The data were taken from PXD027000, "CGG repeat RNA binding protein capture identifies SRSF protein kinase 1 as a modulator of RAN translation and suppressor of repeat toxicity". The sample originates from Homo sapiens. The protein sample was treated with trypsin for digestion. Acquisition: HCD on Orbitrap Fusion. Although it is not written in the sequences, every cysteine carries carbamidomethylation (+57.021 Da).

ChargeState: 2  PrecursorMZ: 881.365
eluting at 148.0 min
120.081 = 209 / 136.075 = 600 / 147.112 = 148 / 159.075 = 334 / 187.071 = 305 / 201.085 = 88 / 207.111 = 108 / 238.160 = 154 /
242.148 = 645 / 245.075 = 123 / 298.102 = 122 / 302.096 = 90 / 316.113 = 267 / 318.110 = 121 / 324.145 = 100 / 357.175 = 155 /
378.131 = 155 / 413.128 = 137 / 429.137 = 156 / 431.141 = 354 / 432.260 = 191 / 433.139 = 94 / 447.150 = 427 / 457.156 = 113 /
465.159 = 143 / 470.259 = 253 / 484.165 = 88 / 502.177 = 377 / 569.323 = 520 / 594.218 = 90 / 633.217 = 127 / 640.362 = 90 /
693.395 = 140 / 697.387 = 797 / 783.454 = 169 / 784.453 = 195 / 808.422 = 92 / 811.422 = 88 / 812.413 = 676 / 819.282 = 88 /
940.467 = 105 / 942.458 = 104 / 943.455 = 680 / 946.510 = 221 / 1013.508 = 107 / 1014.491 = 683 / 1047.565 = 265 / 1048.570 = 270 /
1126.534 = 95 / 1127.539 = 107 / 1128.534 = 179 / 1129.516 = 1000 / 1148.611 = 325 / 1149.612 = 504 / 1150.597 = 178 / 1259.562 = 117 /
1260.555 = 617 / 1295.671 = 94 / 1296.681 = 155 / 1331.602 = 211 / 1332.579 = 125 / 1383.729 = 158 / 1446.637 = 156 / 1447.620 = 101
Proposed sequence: DAEDAMDAMDGAVLDGR(+10)
Reliability: 0.99
Modified residues: a heavy SILAC label on R17
Intensity explained: 57%
Species: Homo sapiens
Residues whose order the peaks leave open: D1-A2, G16-R17
Fragment assignments:
120.081 = 209 = ? / 136.075 = 600 = ? / 147.112 = 148 = ? / 159.075 = 334 = a2 / 187.071 = 305 = b2 / 201.085 = 88 = int. AE / 207.111 = 108 = ? / 238.160 = 154 = ? /
242.148 = 645 = y2 / 245.075 = 123 = int. ED / 298.102 = 122 = b3-H2O / 302.096 = 90 = ? / 316.113 = 267 = b3 / 318.110 = 121 = int. DAM / 324.145 = 100 = ? / 357.175 = 155 = y3 /
378.131 = 155 = ? / 413.128 = 137 = b4-H2O / 429.137 = 156 = ? / 431.141 = 354 = b4 / 432.260 = 191 = ? / 433.139 = 94 = int. DAMD / 447.150 = 427 = ? / 457.156 = 113 = ? /
465.159 = 143 = ? / 470.259 = 253 = y4 / 484.165 = 88 = b5-H2O / 502.177 = 377 = b5 / 569.323 = 520 = y5 / 594.218 = 90 = ? / 633.217 = 127 = b6 / 640.362 = 90 = y6 /
693.395 = 140 = ? / 697.387 = 797 = y7 / 783.454 = 169 = ? / 784.453 = 195 = ? / 808.422 = 92 = ? / 811.422 = 88 = ? / 812.413 = 676 = y8 / 819.282 = 88 = b8 /
940.467 = 105 = ? / 942.458 = 104 = ? / 943.455 = 680 = y9 / 946.510 = 221 = ? / 1013.508 = 107 = ? / 1014.491 = 683 = y10 / 1047.565 = 265 = ? / 1048.570 = 270 = ? /
1126.534 = 95 = ? / 1127.539 = 107 = ? / 1128.534 = 179 = ? / 1129.516 = 1000 = y11 / 1148.611 = 325 = ? / 1149.612 = 504 = ? / 1150.597 = 178 = ? / 1259.562 = 117 = ? /
1260.555 = 617 = y12 / 1295.671 = 94 = ? / 1296.681 = 155 = ? / 1331.602 = 211 = y13 / 1332.579 = 125 = ? / 1383.729 = 158 = ? / 1446.637 = 156 = ? / 1447.620 = 101 = ?